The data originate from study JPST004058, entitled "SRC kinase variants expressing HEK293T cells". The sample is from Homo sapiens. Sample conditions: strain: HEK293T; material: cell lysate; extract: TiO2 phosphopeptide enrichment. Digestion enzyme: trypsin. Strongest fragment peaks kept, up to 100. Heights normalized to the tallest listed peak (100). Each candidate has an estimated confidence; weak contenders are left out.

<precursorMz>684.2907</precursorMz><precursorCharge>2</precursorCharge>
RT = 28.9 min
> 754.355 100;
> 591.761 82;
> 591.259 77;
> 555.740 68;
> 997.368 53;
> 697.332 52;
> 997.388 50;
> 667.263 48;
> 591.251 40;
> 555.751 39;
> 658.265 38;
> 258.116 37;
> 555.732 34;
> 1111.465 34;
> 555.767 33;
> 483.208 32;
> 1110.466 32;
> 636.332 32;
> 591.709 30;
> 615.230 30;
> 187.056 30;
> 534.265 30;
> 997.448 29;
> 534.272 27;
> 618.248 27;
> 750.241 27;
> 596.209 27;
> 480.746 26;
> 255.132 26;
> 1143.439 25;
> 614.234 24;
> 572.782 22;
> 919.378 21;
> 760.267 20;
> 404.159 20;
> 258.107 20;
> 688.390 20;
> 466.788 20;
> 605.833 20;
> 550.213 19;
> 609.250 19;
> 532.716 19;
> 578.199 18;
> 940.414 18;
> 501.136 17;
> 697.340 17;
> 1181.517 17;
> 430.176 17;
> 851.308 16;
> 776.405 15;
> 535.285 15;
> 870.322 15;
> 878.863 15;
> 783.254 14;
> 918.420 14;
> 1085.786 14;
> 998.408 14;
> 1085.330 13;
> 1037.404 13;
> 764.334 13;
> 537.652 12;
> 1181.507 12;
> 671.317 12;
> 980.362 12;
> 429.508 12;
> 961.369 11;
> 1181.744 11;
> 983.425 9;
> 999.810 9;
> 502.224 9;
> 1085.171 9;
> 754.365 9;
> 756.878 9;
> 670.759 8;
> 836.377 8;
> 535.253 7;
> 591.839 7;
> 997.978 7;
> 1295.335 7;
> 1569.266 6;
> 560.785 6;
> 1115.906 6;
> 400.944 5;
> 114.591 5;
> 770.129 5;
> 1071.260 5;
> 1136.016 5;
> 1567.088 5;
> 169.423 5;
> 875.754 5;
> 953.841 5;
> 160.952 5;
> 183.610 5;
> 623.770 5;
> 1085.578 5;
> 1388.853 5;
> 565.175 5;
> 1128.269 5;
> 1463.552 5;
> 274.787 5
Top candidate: GEALY[Phospho]GYC[Carbamidomethyl]NLK - 99%
Modifications: phosphorylation on Y5 and carbamidomethylation on C8 | Theoretical neutral mass: 1366.5629 Da | Matched intensity: 30% | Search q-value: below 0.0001 | Protein match: Zinc finger CCCH-type antiviral protein 1-like (ZC3HAV1L, Q96H79) | Residues: 175-185 | Taxon: Homo sapiens | Neutral mass: 1366.567 Da | Order not fixed by the main ion series: G1-E2, C8-K11
Ions assigned: 754.36 [y(6)]; 591.76 [y(9)²⁺ isotope]; 591.26 [y(9)²⁺]; 555.74 [y(8)²⁺]; 697.33 [y(5)]; 997.39 [y(7)]; 1111.47 [y(8) isotope]; 1110.47 [y(8)]; 534.27 [y(4)]; 596.21 [b(5)-H2O]; 614.23 [b(5)]; 258.11 [b(3)]; 1181.51 [y(9)]; 980.36 [y(7)-NH3]